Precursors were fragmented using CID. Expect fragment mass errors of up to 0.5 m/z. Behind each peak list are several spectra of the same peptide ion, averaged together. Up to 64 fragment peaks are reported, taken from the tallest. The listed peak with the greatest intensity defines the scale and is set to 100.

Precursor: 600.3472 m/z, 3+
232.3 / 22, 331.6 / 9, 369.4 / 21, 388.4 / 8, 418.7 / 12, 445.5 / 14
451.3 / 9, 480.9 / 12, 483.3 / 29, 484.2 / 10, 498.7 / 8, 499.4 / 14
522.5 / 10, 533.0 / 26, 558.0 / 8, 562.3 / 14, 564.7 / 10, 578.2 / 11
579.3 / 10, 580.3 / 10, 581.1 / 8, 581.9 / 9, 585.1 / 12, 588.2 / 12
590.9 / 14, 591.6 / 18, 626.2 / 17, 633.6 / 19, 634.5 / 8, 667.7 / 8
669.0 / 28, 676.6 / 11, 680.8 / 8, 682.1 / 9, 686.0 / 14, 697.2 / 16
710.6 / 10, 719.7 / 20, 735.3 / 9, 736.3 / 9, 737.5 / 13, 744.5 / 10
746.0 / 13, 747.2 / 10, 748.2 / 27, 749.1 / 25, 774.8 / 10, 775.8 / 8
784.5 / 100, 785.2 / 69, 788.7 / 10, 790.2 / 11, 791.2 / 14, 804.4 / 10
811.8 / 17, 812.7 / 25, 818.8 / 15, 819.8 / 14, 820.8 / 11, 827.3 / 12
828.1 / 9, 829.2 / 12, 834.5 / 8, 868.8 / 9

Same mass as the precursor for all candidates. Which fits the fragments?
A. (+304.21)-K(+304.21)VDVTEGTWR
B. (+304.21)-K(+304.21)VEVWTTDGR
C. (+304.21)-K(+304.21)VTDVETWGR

B, i.e. (+304.21)-K(+304.21)VEVWTTDGR. Count the b and y ions that match: 7 for A, 12 for B and 7 for C.

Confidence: firm
Fragment annotation: 784.5 b8++, 533.0 b4++, 232.3 y2, 369.4 b1++, 626.2 b5++, 737.5 b1, 676.6 b6++, 735.3 y6, 834.5 y7